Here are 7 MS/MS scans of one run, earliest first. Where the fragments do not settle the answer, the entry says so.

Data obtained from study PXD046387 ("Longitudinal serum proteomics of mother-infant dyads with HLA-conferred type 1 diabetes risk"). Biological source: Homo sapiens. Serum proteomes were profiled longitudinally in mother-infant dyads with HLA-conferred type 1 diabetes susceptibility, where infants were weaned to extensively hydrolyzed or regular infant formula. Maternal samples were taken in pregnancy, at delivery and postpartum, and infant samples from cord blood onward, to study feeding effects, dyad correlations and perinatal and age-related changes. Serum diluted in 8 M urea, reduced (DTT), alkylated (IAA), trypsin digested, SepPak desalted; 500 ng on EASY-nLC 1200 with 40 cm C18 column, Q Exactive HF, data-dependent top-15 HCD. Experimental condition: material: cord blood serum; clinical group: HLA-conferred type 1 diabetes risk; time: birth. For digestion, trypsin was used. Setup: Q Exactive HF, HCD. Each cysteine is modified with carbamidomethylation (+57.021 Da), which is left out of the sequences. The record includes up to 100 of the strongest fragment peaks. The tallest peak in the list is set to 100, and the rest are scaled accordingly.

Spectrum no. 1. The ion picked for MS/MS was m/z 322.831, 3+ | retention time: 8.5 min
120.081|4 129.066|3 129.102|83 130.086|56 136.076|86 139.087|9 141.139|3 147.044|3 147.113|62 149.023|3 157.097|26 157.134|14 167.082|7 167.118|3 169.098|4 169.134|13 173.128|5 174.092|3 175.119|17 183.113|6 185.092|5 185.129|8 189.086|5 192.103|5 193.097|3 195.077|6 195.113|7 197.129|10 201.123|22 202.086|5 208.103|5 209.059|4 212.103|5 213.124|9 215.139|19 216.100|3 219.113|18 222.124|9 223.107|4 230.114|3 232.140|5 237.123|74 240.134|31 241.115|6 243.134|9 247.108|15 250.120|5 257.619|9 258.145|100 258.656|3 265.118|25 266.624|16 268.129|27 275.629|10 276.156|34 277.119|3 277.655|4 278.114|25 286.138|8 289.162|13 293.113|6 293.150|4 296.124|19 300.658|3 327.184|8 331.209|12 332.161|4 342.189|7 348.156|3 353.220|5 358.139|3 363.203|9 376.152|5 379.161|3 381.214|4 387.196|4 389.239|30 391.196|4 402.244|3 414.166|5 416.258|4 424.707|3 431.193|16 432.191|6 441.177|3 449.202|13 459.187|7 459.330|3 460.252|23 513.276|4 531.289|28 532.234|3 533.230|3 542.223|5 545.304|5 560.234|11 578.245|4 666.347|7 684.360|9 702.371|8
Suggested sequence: TYE(-h2o)TTLEK - leaning, 65% or TYET(-h2o)TLEK - doubtful, 15%
Ion assignments for the leading candidate: y1-H2O+ at 129.102, y1-NH3+ at 130.086, Y immonium at 136.076, y1+ at 147.113, int(TL-H2O) at 197.129, int(TL) at 215.139, a2+ at 237.123, int(LE) at 243.134, b2-H2O+ at 247.108, y2-H2O+ at 258.145, b2+ at 265.118, y2+ at 276.156, a3+ at 348.156, b3-H2O+ at 358.139, b3+ at 376.152, y3+ at 389.239, y7-NH3++ at 424.707, b4-H2O+ at 459.187, b5-H2O+ at 560.234, b5+ at 578.245, y6-H2O+ at 684.360, y6+ at 702.371

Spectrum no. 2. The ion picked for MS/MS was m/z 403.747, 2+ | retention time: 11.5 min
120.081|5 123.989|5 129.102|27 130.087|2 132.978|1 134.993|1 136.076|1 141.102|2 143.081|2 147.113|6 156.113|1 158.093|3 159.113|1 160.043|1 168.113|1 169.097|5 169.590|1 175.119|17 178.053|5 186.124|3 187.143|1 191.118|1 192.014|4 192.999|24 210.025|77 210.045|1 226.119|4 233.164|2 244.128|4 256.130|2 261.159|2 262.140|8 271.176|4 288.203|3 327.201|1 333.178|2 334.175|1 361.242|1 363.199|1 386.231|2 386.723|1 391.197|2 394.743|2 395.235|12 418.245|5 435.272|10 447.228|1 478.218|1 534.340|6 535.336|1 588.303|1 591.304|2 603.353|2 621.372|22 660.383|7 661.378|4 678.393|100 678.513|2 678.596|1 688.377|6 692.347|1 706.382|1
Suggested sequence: KGSVFLR - confident, 99%
Calculated monoisotopic mass: 805.4810 Da
Share of listed intensity explained: 52%
Order not shown by the fragments: none
Ion assignments: F immonium at 120.081, y1-NH3+ at 158.093, b2-H2O+ at 168.113, b2-NH3+ at 169.097, y1+ at 175.119, b2+ at 186.124, int(GSV-H2O) at 226.119, int(FL-CO) at 233.164, int(GSV) at 244.128, b3-NH3+ at 256.130, int(FL) at 261.159, y2-NH3+ at 271.176, y2+ at 288.203, int(SVF) at 334.175, int(GSVF) at 391.197, prec-H2O++ at 394.743, prec-NH3++ at 395.235, y3-NH3+ at 418.245, y3+ at 435.272, y4+ at 534.340, y5+ at 621.372, y6-H2O+ at 660.383, y6+ at 678.393

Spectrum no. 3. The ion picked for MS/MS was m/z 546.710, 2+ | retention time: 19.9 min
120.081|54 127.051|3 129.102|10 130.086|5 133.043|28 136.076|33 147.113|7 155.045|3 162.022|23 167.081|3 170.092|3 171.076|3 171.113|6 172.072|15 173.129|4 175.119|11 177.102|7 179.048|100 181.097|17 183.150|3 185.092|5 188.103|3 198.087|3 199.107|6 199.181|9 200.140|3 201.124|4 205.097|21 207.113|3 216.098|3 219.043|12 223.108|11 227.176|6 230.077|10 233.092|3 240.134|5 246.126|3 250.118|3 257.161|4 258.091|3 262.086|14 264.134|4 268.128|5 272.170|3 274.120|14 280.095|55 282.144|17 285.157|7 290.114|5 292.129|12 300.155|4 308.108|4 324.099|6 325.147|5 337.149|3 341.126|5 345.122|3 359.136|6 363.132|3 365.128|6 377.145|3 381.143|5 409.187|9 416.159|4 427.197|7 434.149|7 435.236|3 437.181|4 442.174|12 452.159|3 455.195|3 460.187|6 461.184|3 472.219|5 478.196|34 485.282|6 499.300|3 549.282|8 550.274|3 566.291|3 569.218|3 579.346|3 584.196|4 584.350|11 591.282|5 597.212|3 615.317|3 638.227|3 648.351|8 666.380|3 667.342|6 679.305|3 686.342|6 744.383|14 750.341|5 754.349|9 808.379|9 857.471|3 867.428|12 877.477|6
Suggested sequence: FGSYCPTTC - confident, 99%
Calculated monoisotopic mass: 1091.4052 Da
Share of listed intensity explained: 54%
Order not shown by the fragments: F1-G2
Ion assignments: F immonium at 120.081, C(cam) immonium at 133.043, Y immonium at 136.076, int(PT-CO) at 171.113, a2+ at 177.102, y1+ at 179.048, int(PT-H2O) at 181.097, int(PT) at 199.107, b2+ at 205.097, int(CP) at 258.091, y2-H2O+ at 262.086, a3+ at 264.134, b3-H2O+ at 274.120, y2+ at 280.095, int(PTT-H2O) at 282.144, b3+ at 292.129, int(PTT) at 300.155, int(YC) at 324.099, int(CPT-H2O) at 341.126, int(CPT) at 359.136, y3-H2O+ at 363.132, y3+ at 381.143, a4+ at 427.197, b4-H2O+ at 437.181, b4+ at 455.195, y4-H2O+ at 460.187, y4+ at 478.196, b5-H2O+ at 597.212, y5+ at 638.227

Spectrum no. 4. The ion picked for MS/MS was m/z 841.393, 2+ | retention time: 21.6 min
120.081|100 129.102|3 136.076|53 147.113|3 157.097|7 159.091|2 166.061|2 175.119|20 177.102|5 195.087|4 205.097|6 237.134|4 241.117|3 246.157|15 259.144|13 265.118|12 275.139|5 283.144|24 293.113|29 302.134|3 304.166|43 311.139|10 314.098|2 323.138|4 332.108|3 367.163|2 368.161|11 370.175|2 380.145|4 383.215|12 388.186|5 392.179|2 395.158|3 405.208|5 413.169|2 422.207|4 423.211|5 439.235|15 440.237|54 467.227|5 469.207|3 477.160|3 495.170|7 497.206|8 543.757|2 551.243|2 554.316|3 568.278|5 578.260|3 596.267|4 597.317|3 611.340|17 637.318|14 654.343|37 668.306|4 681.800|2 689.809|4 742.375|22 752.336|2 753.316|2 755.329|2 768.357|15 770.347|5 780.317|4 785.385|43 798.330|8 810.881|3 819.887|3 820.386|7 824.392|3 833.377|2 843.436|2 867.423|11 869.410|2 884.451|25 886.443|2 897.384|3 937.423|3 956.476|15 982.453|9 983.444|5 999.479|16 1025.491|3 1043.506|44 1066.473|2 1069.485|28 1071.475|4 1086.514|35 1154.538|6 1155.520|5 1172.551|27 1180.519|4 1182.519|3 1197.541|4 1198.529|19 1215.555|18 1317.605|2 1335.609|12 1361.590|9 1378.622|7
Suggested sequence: VGFYESDVMGR(cit)GHAR - fairly confident, 90%
Calculated monoisotopic mass: 1680.7678 Da
Share of listed intensity explained: 73%
Order not shown by the fragments: V1-G2
Ion assignments: F immonium at 120.081, a2+ at 129.102, Y immonium at 136.076, b2+ at 157.097, y1+ at 175.119, int(GF-CO) at 177.102, int(GH) at 195.087, int(GF) at 205.097, y2+ at 246.157, int(YE-CO) at 265.118, int(FY-CO) at 283.144, int(YE) at 293.113, int(SDV) at 302.134, b3+ at 304.166, int(FY) at 311.139, int(ESD-H2O) at 314.098, int(ESD) at 332.108, int(GFY) at 368.161, int(YES) at 380.145, y3+ at 383.215, y4-NH3+ at 423.211, a4+ at 439.235, y4+ at 440.237, b4+ at 467.227, int(YESD) at 495.170, int(GFYE) at 497.206, y10++ at 543.757, a5+ at 568.278, b5-H2O+ at 578.260, b5+ at 596.267, y5+ at 597.317, y6-NH3+ at 637.318, y6+ at 654.343, y12++ at 689.809, y7-NH3+ at 768.357, b7-H2O+ at 780.317, y7+ at 785.385, b7+ at 798.330, y8-NH3+ at 867.423, y8+ at 884.451, y9-NH3+ at 982.453, y9+ at 999.479, y10-NH3+ at 1069.485, y10+ at 1086.514, y11-H2O+ at 1197.541, y11-NH3+ at 1198.529, y11+ at 1215.555, y12-NH3+ at 1361.590, y12+ at 1378.622

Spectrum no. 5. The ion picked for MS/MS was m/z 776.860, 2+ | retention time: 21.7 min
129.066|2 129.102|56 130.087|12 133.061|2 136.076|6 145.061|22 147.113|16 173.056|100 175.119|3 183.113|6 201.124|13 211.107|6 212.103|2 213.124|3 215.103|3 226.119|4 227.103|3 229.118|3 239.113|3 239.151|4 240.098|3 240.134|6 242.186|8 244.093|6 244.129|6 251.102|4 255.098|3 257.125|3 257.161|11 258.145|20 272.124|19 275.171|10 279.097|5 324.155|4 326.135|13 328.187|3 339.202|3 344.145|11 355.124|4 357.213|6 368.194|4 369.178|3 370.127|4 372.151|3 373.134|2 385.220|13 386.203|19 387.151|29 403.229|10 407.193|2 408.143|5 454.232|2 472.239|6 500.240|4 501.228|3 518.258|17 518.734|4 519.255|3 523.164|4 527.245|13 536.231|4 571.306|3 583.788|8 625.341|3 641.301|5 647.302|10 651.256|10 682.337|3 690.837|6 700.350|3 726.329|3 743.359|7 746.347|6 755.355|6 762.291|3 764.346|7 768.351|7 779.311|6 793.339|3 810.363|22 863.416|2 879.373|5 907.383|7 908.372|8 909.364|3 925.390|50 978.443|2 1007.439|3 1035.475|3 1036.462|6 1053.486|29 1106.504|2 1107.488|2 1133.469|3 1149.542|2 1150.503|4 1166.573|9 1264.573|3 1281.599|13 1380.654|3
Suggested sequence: (carb)-EVDLKDYEDQQK - fairly confident, 90%
Calculated monoisotopic mass: 1551.7053 Da
Share of listed intensity explained: 80%
Order not shown by the fragments: none
Ion assignments: y1-H2O+ at 129.102, y1-NH3+ at 130.087, Y immonium at 136.076, a1+ at 145.061, y1+ at 147.113, b1+ at 173.056, int(DL-CO) at 201.124, int(VD) at 215.103, int(DL) at 229.118, int(LK) at 242.186, int(DQ) at 244.093, a2+ at 244.129, int(DY-CO) at 251.102, int(QQ) at 257.125, y2-H2O+ at 257.161, y2-NH3+ at 258.145, b2+ at 272.124, y2+ at 275.171, int(DY) at 279.097, int(VDL) at 328.187, int(EDQ-H2O) at 355.124, int(DLK) at 357.213, int(DQQ) at 372.151, int(EDQ) at 373.134, y3-H2O+ at 385.220, y3-NH3+ at 386.203, b3+ at 387.151, y3+ at 403.229, int(KDY) at 407.193, int(DYE) at 408.143, a4+ at 472.239, b4+ at 500.240, y4-NH3+ at 501.228, y4+ at 518.258, y8-NH3++ at 518.734, int(DYED) at 523.164, y8++ at 527.245, y9++ at 583.788, y10++ at 641.301, y5+ at 647.302, y11++ at 690.837, b6-NH3+ at 726.329, b6+ at 743.359, prec-NH3++ at 768.351, y6-NH3+ at 793.339, y6+ at 810.363, y7-H2O+ at 907.383, y7-NH3+ at 908.372, y7+ at 925.390, b8+ at 1035.475, y8-NH3+ at 1036.462, y8+ at 1053.486, b9-NH3+ at 1133.469, y9-NH3+ at 1149.542, b9+ at 1150.503, y9+ at 1166.573, y10-NH3+ at 1264.573, y10+ at 1281.599, y11+ at 1380.654

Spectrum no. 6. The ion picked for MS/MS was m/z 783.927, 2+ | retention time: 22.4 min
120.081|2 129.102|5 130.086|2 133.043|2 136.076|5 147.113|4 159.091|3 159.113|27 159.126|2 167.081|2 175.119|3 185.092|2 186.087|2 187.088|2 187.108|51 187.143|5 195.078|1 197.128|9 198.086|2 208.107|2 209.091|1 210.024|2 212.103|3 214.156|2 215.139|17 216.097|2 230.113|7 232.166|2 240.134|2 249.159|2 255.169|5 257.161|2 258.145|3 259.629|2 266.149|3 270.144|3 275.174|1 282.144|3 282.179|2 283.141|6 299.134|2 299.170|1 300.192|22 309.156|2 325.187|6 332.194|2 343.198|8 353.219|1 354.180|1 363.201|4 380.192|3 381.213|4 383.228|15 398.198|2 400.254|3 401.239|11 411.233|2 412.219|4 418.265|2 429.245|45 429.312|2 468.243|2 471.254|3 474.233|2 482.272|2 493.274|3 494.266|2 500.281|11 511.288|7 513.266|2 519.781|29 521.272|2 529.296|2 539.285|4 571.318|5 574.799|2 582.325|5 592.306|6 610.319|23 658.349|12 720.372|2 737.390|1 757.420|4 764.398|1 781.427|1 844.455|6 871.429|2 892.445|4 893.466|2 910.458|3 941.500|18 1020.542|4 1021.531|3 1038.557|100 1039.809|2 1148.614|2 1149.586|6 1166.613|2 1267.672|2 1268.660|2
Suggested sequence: SVLTQPPSVSAAPGQK - confident, 99%
Calculated monoisotopic mass: 1565.8413 Da
Share of listed intensity explained: 78%
Order not shown by the fragments: S1-V2
Ion assignments: y1-H2O+ at 129.102, y1-NH3+ at 130.086, y1+ at 147.113, a2+ at 159.113, int(PS-H2O) at 167.081, int(PS) at 185.092, int(GQ) at 186.087, b2+ at 187.108, int(LT-CO) at 187.143, int(LT-H2O) at 197.128, int(TQ-H2O) at 212.103, int(LT) at 215.139, int(TQ) at 230.113, int(AAP) at 240.134, y2-H2O+ at 257.161, y2-NH3+ at 258.145, y2+ at 275.174, int(PPS) at 282.144, b3-H2O+ at 282.179, int(PGQ) at 283.141, b3+ at 300.192, int(LTQ-H2O) at 325.187, y3+ at 332.194, int(LTQ) at 343.198, int(PPSV) at 381.213, b4-H2O+ at 383.228, b4+ at 401.239, y4-H2O+ at 411.233, y4-NH3+ at 412.219, y4+ at 429.245, int(PPSVS) at 468.243, y10++ at 471.254, y5+ at 500.281, b5-H2O+ at 511.288, int(PSVSAA) at 513.266, y11++ at 519.781, b5+ at 529.296, int(PPSVSA) at 539.285, y6+ at 571.318, y7+ at 658.349, y8+ at 757.420, y9+ at 844.455, y10+ at 941.500, y11-H2O+ at 1020.542, y11-NH3+ at 1021.531, y11+ at 1038.557, y12-H2O+ at 1148.614, y12-NH3+ at 1149.586, y12+ at 1166.613, y13+ at 1267.672

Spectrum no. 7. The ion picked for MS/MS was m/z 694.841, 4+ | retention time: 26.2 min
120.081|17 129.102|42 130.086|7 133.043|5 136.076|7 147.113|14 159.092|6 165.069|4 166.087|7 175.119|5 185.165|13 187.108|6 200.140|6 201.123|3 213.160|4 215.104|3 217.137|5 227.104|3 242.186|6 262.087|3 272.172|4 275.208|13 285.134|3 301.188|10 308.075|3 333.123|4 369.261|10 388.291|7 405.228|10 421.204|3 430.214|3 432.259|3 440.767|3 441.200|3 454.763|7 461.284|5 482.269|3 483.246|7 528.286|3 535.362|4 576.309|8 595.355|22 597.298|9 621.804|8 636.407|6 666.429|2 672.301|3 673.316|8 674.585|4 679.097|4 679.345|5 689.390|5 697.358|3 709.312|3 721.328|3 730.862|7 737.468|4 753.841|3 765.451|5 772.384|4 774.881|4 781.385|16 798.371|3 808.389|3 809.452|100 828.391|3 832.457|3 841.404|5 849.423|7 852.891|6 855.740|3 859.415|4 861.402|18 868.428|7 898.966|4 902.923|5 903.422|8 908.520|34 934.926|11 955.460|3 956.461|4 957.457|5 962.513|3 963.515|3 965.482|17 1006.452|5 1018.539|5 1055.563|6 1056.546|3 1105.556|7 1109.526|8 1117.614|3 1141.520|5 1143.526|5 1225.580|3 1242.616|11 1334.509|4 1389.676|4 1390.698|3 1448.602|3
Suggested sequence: LVRPEVDVM(ox)CTAFHD(-h2o)NEETFLKK - tentative, 60% or LVRPEVDVM(ox)CTAFHDNE(-h2o)ETFLKK - doubtful, 30%
Ion assignments for the leading candidate: F immonium at 120.081, y1-H2O+ at 129.102, y1-NH3+ at 130.086, C(cam) immonium at 133.043, y1+ at 147.113, a2+ at 185.165, int(VD-CO) at 187.108, b2+ at 213.160, int(VD) at 215.104, int(PE) at 227.104, int(LK) at 242.186, int(CT) at 262.087, y2+ at 275.208, int(FH) at 285.134, int(M(ox)C) at 308.075, int(CTA) at 333.123, b3+ at 369.261, y3+ at 388.291, b7++ at 405.228, int(PEVD) at 441.200, b8++ at 454.763, int(VRPE) at 482.269, b9++ at 528.286, y4+ at 535.362, b5+ at 595.355, y10++ at 621.804, y5+ at 636.407, y12++ at 730.862, y6+ at 765.451, y13-H2O++ at 772.384, y13++ at 781.385, b7+ at 809.452, y14-NH3++ at 852.891, y14++ at 861.402, y15-CH4SO++ at 902.923, y15-CH4SO++ 13C at 903.422, b8+ at 908.520, y15++ at 934.926, b17++ at 1006.452, b9+ at 1055.563, y9+ at 1105.556, y10-NH3+ at 1225.580, y10+ at 1242.616, y11+ at 1389.676